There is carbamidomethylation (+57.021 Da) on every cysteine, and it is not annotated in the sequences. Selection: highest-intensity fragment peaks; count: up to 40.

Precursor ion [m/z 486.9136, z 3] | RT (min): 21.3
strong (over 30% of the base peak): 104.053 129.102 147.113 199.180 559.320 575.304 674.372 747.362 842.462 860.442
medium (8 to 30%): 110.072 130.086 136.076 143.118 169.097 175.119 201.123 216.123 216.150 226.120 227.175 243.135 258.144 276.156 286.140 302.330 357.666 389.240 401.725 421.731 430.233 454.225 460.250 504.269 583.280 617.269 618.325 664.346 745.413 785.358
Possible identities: {"MGGKNEPAVADIEK": 0.99}
Modified residues: none | Monoisotopic mass: 1457.7184 Da | Precursor error: +0.4 ppm | Cleavages seen: 9 of 13 | Neutral mass: 1457.719 Da | Residues whose order the peaks leave open: G2-E6
Annotation:
104.05 imm(M)
129.10 y1-H2O
130.09 y1-NH3
147.11 y1
169.10 PA internal
243.14 IE internal
258.14 y2-H2O
276.16 y2
286.14 VAD internal
357.67 b7++
389.24 y3
421.73 y8++
504.27 y4
575.30 y5
617.27 b6
664.35 y13++
674.37 y6
745.41 y7
785.36 b8
842.46 y8

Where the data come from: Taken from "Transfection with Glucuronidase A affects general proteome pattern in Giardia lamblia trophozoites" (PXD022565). The biological source of the sample is Giardia duodenalis assemblage B. Conditions of this sample: strain: WBC6; material: trophozoites; genotype: wild type (untransfected); medium: modified TYI-S-33. The digestion used trypsin. Instrument: Q Exactive HF; fragmentation: HCD.